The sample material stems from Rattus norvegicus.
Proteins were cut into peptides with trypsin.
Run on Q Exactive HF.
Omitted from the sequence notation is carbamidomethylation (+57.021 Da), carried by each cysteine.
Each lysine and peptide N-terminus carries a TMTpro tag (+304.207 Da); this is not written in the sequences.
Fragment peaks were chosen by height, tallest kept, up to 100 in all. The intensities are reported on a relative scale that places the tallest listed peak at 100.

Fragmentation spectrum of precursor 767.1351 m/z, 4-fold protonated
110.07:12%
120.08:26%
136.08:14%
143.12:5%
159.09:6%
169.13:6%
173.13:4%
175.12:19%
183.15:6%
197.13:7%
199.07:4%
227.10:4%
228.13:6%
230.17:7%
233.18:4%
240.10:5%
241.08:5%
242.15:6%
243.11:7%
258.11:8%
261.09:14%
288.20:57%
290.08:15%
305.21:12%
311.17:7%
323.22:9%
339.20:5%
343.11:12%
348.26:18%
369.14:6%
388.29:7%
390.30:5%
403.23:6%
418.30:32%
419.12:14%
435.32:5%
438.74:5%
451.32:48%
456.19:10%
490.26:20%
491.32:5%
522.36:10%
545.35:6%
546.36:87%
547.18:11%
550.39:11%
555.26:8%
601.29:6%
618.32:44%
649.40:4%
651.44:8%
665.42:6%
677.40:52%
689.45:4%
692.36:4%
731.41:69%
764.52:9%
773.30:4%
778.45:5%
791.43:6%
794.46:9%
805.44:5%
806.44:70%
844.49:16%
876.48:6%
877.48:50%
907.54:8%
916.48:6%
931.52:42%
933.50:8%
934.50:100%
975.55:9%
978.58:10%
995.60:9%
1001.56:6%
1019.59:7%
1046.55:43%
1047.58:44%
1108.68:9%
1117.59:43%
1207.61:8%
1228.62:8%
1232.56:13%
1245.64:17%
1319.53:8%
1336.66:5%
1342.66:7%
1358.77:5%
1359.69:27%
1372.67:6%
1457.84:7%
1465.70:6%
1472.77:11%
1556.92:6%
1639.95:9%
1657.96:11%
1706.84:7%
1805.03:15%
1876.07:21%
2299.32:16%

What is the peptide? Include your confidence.
LQMEAGLCEEQLNQADSLLQSDIR (0.99)

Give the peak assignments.
b6 (934.50); b2 (546.36); b4 (806.44); y6 (731.41); y2 (288.20); b3 (677.40); b5 (877.48); b7 (1047.58); y5 (618.32); y9 (1046.55); y10 (1117.59); y8 (931.52); b1 (418.30); y12 (1359.69); y4 (490.26); y1 (175.12); y11 (1245.64); y7 (844.49); internal CE (290.08); internal ME (261.09); internal CEE (419.12); whole tag (305.21); internal CEEQ (547.18); y13 (1472.77); internal EQ (258.11); y11-NH3 (1228.62); b8 (1207.61); internal NQ (243.11); b12 (1706.84); a7 (1019.59); y12-NH3 (1342.66); y5-NH3 (601.29); b6-H2O (916.48); y3 (403.23); b10 (1465.70); internal LN (228.13); internal QL (242.15); a4 (778.45); b9 (1336.66); internal EQ-H2O (240.10); a1 (390.30); a3 (649.40)